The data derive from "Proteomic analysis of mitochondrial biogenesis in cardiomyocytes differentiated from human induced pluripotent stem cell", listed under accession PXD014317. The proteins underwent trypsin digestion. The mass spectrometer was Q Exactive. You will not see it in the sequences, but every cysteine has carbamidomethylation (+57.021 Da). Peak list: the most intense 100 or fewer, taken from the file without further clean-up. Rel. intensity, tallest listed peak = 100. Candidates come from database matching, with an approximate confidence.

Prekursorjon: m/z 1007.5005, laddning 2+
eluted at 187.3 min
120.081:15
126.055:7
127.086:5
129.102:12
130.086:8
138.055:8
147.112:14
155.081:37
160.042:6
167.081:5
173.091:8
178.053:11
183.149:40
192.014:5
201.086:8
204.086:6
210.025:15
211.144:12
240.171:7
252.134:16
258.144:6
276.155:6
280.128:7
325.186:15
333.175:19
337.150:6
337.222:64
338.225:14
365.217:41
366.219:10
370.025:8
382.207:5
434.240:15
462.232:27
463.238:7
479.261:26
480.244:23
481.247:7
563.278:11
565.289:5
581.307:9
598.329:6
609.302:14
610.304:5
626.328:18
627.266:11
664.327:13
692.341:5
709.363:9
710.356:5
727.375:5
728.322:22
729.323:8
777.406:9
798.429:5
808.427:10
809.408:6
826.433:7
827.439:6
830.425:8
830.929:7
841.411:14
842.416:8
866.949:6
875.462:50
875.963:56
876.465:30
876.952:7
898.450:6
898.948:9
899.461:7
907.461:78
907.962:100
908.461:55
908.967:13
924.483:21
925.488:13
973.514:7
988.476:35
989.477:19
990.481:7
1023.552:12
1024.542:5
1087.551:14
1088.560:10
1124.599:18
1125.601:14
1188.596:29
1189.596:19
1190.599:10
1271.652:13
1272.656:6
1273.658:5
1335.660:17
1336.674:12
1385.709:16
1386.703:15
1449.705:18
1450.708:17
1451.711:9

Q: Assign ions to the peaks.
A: 147.112 -> y1 +K, 276.155 -> y2 +E, 333.175 -> y3 +G, 480.244 -> y4 +F, 728.322 -> y6 +TM[Oxidation], 841.411 -> y7 +L, 988.476 -> y8 +F, 1087.551 -> y9 +V, 1188.596 -> y10 +T, 1335.660 -> y11 +F, 1449.705 -> y12 +N, 830.425 -> y14 2+ +PI, 907.461 -> y16 2+ +PG, 201.086 -> b2 +EA, 565.289 -> b6, 129.102 -> y1-H2O, 130.086 -> y1-NH3, 258.144 -> y2-H2O, 462.232 -> y4-H2O, 563.278 -> y5-CH4SO, 664.327 -> y6-CH4SO, 777.406 -> y7-CH4SO, 924.483 -> y8-CH4SO, 1023.552 -> y9-CH4SO, 1124.599 -> y10-CH4SO, 1385.709 -> y12-CH4SO, 798.429 -> y14-CH4SO 2+, 875.462 -> y16-CH4SO 2+, 898.450 -> y16-H2O 2+, 898.948 -> y16-NH3 2+, 280.128 -> b3-H2O, 337.150 -> b4-H2O, 173.091 -> a2, 252.134 -> int(PGP), 325.186 -> int(PIN), 365.217 -> int(PGPI), 382.207 -> int(GPIN), 479.261 -> int(PGPIN), 626.328 -> int(PGPINF), 120.081 -> immonium F, 366.219 -> int(PGPI) isotope, 463.238 -> y4-H2O isotope, 481.247 -> y4 isotope, 729.323 -> y6 isotope, 830.929 -> y14 2+ isotope, 842.416 -> y7 isotope, 875.963 -> y16-CH4SO 2+ isotope, 876.465 -> y16-CH4SO 2+ 2nd isotope, 907.962 -> y16 2+ isotope, 908.461 -> y16 2+ 2nd isotope, 908.967 -> y16 2+ 3rd isotope, 925.488 -> y8-CH4SO isotope, 989.477 -> y8 isotope, 990.481 -> y8 2nd isotope, 1088.560 -> y9 isotope, 1125.601 -> y10-CH4SO isotope, 1189.596 -> y10 isotope, 1190.599 -> y10 2nd isotope, 1336.674 -> y11 isotope, 1386.703 -> y12-CH4SO isotope, 1450.708 -> y12 isotope, 1451.711 -> y12 2nd isotope

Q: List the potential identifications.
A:
1. EAPGPINFTVFLTM[Oxidation]FGEK | firm, 99%

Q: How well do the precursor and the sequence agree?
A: Since the calculated m/z is 1007.5032, the error works out to -2.6 ppm.

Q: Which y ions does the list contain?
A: y1, y2, y3, y4, y6, y7, y8, y9, y10, y11, y12, y14 and y16.

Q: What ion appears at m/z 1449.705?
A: The signal at m/z 1449.705 is annotated y12: the last 12 residues (NFTVFLTMFGEK), charge 1+.

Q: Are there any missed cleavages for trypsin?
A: There are none.